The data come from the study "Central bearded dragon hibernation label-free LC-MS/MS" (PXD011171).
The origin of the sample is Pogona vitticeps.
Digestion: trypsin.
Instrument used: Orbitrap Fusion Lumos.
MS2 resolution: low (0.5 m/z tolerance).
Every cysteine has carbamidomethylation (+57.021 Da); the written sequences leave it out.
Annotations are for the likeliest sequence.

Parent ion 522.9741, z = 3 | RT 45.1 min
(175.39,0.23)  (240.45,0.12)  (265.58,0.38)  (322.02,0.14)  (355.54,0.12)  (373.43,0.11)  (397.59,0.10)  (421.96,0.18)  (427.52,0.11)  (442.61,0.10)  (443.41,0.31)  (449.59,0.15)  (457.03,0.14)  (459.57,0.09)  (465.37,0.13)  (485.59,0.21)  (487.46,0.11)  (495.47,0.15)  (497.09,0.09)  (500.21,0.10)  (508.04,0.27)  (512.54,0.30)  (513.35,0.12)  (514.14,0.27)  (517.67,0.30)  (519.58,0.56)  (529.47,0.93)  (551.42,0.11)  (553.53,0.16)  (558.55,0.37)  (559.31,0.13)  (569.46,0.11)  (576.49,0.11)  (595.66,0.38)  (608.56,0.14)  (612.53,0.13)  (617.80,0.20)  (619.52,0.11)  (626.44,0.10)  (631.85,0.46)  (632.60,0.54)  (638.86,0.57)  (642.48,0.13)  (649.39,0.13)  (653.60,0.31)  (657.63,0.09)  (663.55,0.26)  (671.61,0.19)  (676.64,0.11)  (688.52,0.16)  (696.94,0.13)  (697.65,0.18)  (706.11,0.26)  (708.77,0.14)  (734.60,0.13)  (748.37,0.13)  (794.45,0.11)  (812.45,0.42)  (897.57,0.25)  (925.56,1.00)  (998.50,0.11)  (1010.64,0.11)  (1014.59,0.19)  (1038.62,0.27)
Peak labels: 925.56 = b9, 529.47 = y4, 812.45 = b8, 265.58 = y4²⁺, 1038.62 = b10, 514.14 = y9²⁺, 175.39 = y1 or b2, 421.96 = y7²⁺, 322.02 = y5²⁺, 642.48 = y5, 696.94 = b13²⁺ or y12²⁺
Candidate sequences:
- SSLPRPSSIIPTRR: 99%
Modified residues: none
Chemical formula: C67H119N23O20
Precursor error: +0.2 ppm
Intensity explained: 29%
Bonds covered: 5 of 13
Taxon: Pogona vitticeps
Precursor neutral mass: 1565.900 Da